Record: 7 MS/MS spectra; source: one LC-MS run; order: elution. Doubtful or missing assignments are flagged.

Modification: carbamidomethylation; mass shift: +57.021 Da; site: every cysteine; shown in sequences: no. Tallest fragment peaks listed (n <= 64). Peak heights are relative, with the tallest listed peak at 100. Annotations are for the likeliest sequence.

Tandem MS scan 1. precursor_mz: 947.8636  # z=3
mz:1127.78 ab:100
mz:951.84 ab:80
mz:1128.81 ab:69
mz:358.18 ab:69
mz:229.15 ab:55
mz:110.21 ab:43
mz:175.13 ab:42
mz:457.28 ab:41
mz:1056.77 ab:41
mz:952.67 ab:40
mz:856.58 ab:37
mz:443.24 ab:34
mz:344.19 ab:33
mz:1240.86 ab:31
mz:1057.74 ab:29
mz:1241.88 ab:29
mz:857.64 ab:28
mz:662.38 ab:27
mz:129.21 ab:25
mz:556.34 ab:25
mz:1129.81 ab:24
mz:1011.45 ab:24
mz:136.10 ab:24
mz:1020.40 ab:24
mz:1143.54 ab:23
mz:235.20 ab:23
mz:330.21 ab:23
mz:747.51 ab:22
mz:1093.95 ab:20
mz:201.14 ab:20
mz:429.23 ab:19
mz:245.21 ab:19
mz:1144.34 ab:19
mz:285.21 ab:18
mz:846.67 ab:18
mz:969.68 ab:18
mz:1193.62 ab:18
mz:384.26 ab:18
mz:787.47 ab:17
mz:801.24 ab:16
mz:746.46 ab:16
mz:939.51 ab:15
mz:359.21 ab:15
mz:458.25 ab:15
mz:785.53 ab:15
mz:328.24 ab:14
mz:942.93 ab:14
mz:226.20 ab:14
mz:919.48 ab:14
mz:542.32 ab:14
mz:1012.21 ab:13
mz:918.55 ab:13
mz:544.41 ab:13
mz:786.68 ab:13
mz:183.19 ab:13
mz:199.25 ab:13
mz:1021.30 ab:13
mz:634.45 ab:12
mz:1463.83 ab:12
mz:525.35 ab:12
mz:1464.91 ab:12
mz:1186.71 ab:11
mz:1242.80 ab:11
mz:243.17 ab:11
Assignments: 175.13 -> y1, 544.41 -> y4, 785.53 -> y6, 856.58 -> y7, 969.68 -> y8, 1056.77 -> y9, 1127.78 -> y10, 1240.86 -> y11, 951.84 -> y17(2+), 1143.54 -> y20(2+), 1193.62 -> y21(2+), 229.15 -> b2, 358.18 -> b3, 457.28 -> b4, 556.34 -> b5, 328.24 -> b6(2+), 939.51 -> b8, 285.21 -> y2-H2O, 201.14 -> a2, 330.21 -> a3, 110.21 -> H immonium, 359.21 -> b3 isotope, 458.25 -> b4 isotope, 1057.74 -> y9 isotope, 1128.81 -> y10 isotope, 1241.88 -> y11 isotope
Peptide call: IDEVVVFHPLGEQ(deam)HIASIAQIQLKR
P(correct): 55%
Runners-up: IDEVVVFHPLGEQHIASIAQIQLKR selected as M+1 (prob. 35%)

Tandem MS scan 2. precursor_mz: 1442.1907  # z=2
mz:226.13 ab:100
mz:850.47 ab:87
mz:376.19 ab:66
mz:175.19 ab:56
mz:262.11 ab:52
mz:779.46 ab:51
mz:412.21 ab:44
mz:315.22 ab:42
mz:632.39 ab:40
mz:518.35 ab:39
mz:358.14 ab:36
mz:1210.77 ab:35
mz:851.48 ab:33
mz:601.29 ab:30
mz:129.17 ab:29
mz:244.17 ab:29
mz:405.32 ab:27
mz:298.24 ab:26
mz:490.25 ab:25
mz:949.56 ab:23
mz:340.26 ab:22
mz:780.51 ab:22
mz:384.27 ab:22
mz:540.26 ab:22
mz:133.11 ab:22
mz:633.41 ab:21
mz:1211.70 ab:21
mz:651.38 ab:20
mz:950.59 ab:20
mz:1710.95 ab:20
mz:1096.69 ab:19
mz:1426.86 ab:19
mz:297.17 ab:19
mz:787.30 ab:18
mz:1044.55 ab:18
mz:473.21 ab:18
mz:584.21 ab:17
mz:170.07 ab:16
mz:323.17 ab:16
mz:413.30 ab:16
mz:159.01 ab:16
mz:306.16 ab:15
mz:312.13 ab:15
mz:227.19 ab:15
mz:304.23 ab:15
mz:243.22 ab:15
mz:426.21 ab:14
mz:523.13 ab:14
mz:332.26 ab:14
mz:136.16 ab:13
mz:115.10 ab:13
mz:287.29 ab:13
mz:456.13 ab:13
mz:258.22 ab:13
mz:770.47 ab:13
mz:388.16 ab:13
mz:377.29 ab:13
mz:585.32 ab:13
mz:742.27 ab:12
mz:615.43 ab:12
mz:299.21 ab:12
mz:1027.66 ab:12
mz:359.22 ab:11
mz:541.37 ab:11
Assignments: 175.19 -> y1, 304.23 -> y2, 405.32 -> y3, 518.35 -> y4, 632.39 -> y5, 779.46 -> y6, 850.47 -> y7, 949.56 -> y8, 1096.69 -> y9, 1210.77 -> y10, 1426.86 -> y12, 1710.95 -> y15, 262.11 -> b2, 376.19 -> b3, 473.21 -> b4, 601.29 -> b5, 787.30 -> b6, 1044.55 -> b8, 388.16 -> y3-NH3, 615.43 -> y5-NH3, 244.17 -> b2-H2O, 358.14 -> b3-H2O, 456.13 -> b4-NH3, 584.21 -> b5-NH3, 133.11 -> a1, 159.01 -> W immonium, 377.29 -> b3 isotope, 633.41 -> y5 isotope, 780.51 -> y6 isotope, 851.48 -> y7 isotope, 1211.70 -> y10 isotope
Peptide call: CTNPQWKEQGLNSENFVAFNLTER selected as M+1
P(correct): 95%
Runners-up: none close
Calculated mass: 2881.3453 Da
Order not fixed by the main ion series: C1-T2, K7-E8, G10-N12, S13-E14

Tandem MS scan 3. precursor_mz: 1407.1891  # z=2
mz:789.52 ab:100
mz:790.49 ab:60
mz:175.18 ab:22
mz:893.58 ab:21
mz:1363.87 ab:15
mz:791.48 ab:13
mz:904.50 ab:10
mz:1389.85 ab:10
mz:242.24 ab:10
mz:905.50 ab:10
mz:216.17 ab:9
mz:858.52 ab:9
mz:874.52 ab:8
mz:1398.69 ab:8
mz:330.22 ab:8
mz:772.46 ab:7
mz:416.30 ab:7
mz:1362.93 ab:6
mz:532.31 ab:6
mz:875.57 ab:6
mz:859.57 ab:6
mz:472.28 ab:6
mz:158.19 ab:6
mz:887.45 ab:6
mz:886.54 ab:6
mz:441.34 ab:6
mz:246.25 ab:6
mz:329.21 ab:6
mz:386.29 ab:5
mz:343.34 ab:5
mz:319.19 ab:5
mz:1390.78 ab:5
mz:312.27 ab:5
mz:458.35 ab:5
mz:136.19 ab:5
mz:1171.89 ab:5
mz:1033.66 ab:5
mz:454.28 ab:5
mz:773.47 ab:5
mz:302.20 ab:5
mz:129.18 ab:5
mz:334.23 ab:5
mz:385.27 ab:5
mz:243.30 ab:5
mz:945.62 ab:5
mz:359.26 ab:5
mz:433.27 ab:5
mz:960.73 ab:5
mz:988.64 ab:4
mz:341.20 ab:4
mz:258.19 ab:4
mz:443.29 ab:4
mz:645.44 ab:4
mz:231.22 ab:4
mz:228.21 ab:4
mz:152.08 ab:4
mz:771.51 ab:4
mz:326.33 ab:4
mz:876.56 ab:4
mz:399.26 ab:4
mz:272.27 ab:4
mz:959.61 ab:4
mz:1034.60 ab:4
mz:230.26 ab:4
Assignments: 175.18 -> y1, 319.19 -> y3, 433.27 -> y4, 532.31 -> y5, 645.44 -> y6, 789.52 -> y8, 904.50 -> y9, 1033.66 -> y10, 242.24 -> b2, 343.34 -> b3, 472.28 -> b4, 874.52 -> b7, 158.19 -> y1-NH3, 302.20 -> y3-NH3, 416.30 -> y4-NH3, 772.46 -> y8-NH3, 886.54 -> y9-H2O, 887.45 -> y9-NH3, 326.33 -> b3-NH3, 454.28 -> b4-H2O, 959.61 -> a8, 790.49 -> y8 isotope, 1034.60 -> y10 isotope
Peptide call: IQTEVFRLPSTCFAEEN(deam)GSIVNSGR selected as M+1
P(correct): 90%
Runners-up: none close
Calculated mass: 2811.3498 Da
Order not fixed by the main ion series: I1-Q2, V5-R7, L8-E15, G18-S19, S23-G24

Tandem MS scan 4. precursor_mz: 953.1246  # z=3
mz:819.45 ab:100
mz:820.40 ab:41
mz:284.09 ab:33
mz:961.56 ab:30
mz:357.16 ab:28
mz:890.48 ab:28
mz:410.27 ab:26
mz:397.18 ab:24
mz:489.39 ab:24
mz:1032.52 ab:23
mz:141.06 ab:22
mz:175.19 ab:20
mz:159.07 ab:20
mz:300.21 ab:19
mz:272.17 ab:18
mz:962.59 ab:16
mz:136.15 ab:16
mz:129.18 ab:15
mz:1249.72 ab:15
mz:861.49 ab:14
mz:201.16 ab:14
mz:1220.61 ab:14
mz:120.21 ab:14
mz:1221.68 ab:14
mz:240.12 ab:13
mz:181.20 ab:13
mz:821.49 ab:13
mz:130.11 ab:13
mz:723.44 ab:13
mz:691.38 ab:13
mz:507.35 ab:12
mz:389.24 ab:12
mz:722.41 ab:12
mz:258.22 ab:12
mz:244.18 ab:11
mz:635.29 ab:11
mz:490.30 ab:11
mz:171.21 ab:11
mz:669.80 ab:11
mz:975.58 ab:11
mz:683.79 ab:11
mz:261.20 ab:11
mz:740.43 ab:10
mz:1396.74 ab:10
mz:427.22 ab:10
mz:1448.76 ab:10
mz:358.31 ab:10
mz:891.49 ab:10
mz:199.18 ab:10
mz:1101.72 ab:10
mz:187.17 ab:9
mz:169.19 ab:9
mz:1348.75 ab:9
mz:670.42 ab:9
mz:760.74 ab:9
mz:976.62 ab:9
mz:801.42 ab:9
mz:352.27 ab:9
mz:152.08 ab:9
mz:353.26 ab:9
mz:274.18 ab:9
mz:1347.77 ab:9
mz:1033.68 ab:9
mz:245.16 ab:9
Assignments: 175.19 -> y1, 507.35 -> y5, 635.29 -> y7, 722.41 -> y8, 819.45 -> y9, 410.27 -> y9(2+), 890.48 -> y10, 961.56 -> y11, 1032.52 -> y12, 1220.61 -> y14, 244.18 -> y2-H2O, 801.42 -> y9-H2O, 1448.76 -> y16-H2O, 352.27 -> b4-H2O, 120.21 -> F immonium, 820.40 -> y9 isotope, 891.49 -> y10 isotope, 962.59 -> y11 isotope, 1033.68 -> y12 isotope, 1221.68 -> y14 isotope
Peptide call: GNPTVEAEVHLEGGFVGMAAAPSGASTGSR selected as M+1
P(correct): 75%
Runners-up: GN(deam)PTVEAEVHLEGGFVGMAAAPSGASTGSR (prob. 10%); something unlisted (prob. 15%)

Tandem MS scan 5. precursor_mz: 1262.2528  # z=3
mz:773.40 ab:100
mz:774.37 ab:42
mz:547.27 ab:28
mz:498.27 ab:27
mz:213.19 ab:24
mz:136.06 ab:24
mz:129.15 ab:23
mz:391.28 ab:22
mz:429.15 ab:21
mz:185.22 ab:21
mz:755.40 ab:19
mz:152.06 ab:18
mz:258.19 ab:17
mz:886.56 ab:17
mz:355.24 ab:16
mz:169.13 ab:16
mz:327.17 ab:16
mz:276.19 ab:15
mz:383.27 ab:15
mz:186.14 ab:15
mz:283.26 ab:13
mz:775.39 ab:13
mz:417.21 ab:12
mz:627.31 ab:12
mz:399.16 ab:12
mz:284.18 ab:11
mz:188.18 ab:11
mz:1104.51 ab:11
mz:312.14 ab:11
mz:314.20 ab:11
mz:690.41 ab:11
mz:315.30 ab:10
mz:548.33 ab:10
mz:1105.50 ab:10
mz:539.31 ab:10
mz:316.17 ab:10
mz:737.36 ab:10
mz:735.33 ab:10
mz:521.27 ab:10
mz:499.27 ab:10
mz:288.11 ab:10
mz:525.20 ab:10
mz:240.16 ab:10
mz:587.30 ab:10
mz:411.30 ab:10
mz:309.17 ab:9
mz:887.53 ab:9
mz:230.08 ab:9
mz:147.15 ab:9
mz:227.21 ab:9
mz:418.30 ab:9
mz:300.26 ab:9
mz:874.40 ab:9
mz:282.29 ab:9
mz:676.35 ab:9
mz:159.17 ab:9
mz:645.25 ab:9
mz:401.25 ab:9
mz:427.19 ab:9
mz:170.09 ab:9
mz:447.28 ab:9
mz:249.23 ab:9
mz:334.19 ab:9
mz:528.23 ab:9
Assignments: 147.15 -> y1, 276.19 -> y2, 391.28 -> y3, 547.27 -> y5, 676.35 -> y6, 773.40 -> y7, 886.56 -> y8, 129.15 -> y1-H2O, 258.19 -> y2-H2O, 755.40 -> y7-H2O, 169.13 -> b2-NH3, 1104.51 -> y10 or b21(2+), 159.17 -> W immonium, 548.33 -> y5 isotope, 774.37 -> y7 isotope, 887.53 -> y8 isotope
Peptide call: GQEGM(ox)TFSTQPAGTPDTDWLADKDIAFLPEGVDEK selected as M+2
P(correct): 85%
Runners-up: something unlisted (prob. 15%)
Calculated mass: 3781.7305 Da
Order not fixed by the main ion series: G1-F27, G31-V32

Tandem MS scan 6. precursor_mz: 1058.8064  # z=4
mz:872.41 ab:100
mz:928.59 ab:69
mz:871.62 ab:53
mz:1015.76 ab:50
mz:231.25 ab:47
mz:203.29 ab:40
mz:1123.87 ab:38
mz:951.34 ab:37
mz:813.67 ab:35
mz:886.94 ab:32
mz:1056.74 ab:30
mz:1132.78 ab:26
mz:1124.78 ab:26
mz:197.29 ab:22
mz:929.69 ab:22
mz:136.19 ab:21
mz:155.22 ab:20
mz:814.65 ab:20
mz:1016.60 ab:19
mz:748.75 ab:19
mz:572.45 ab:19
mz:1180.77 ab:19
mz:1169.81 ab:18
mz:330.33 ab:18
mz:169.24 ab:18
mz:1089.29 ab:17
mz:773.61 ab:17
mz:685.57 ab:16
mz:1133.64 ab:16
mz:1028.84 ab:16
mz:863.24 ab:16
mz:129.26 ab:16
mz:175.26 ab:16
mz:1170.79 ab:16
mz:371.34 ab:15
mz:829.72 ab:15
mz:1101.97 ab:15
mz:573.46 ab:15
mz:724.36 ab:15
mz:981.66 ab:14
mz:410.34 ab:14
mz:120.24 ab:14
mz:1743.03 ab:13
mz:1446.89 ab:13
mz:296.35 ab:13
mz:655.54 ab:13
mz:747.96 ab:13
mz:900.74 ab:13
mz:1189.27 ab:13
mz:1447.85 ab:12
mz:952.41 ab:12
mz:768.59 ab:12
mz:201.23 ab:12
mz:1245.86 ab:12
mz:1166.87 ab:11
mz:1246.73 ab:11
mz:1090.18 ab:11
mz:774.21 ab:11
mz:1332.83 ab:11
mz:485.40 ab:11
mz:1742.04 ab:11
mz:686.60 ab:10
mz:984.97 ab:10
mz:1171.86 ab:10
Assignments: 175.26 -> y1, 371.34 -> y3, 485.40 -> y4, 572.45 -> y5, 685.57 -> y6, 813.67 -> y7, 928.59 -> y8, 1056.74 -> y9, 1169.81 -> y10, 1332.83 -> y11, 1446.89 -> y12, 773.61 -> y13(2+), 1742.04 -> y15, 871.62 -> y15(2+), 984.97 -> y17(2+), 1101.97 -> y19(2+), 231.25 -> b2, 330.33 -> b3, 655.54 -> b6, 768.59 -> b7, 981.66 -> b9, 747.96 -> b14(2+), 829.72 -> b15(2+), 951.34 -> b17(2+), 1015.76 -> b18(2+), 1089.29 -> b19(2+), 1132.78 -> b20(2+), 1189.27 -> b21(2+), 1245.86 -> b22(2+), 1123.87 -> b20-H2O(2+), 203.29 -> a2, 120.24 -> F immonium, 136.19 -> Y immonium, 814.65 -> y7 isotope, 929.69 -> y8 isotope, 1170.79 -> y10 isotope, 1447.85 -> y12 isotope, 1743.03 -> y15 isotope
Peptide call: VMVTSHLGRPTEGEYNEEFSLLPVVNYLKDKLSNPVR selected as M+1
P(correct): 40%
Runners-up: VMVTSHLGRPTEGEYN(deam)EEFSLLPVVNYLKDKLSNPVR (prob. 25%); VMVTSHLGRPTEGEYNEEFSLLPVVN(deam)YLKDKLSNPVR (prob. 20%); something unlisted (prob. 15%)

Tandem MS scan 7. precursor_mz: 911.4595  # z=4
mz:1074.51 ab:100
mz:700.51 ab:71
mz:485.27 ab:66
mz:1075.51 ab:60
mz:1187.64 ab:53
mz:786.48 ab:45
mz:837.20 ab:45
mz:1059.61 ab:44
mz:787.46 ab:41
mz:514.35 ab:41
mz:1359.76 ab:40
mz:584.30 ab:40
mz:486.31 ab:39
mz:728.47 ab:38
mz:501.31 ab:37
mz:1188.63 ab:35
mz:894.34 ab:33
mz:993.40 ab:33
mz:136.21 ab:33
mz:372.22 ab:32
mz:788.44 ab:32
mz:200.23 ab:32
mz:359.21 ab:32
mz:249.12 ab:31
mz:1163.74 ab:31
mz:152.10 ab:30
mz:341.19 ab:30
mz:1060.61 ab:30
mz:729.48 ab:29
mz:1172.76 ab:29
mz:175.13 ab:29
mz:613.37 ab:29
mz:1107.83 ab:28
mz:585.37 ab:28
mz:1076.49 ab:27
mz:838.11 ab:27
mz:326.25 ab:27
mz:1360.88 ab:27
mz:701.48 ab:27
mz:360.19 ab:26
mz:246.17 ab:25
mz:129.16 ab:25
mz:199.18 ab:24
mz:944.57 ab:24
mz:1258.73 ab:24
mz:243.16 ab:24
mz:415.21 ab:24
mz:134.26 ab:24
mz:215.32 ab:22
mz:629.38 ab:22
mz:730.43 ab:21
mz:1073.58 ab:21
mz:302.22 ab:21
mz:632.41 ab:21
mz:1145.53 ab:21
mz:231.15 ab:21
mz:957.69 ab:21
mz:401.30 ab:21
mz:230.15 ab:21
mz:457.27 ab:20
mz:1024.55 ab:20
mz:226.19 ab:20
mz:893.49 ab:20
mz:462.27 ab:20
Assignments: 175.13 -> y1, 401.30 -> y3, 629.38 -> y5, 514.35 -> y9(2+), 462.27 -> b7(2+), 1024.55 -> b8, 359.21 -> a3, 136.21 -> Y immonium
Peptide call: ISWMEIYTGEKSTQVYGQDVWLPAETLDLIR selected as M+1
P(correct): 70%
Runners-up: ISWMEIYTGEKSTQ(deam)VYGQDVWLPAETLDLIR (prob. 10%); ISWMEIYTGEKSTQVYGQ(deam)DVWLPAETLDLIR (prob. 5%); something unlisted (prob. 15%)

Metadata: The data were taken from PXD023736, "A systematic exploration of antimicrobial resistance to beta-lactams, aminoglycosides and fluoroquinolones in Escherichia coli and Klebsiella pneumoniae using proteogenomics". Derived from Escherichia coli. Experimental condition: material: cell pellet; medium: Mueller-Hinton II broth; time: overnight culture. The proteins had been digested by trypsin. Instrument and fragmentation method: Orbitrap Fusion Lumos, HCD. Low-resolution MS/MS; allow 0.5 m/z on fragment masses.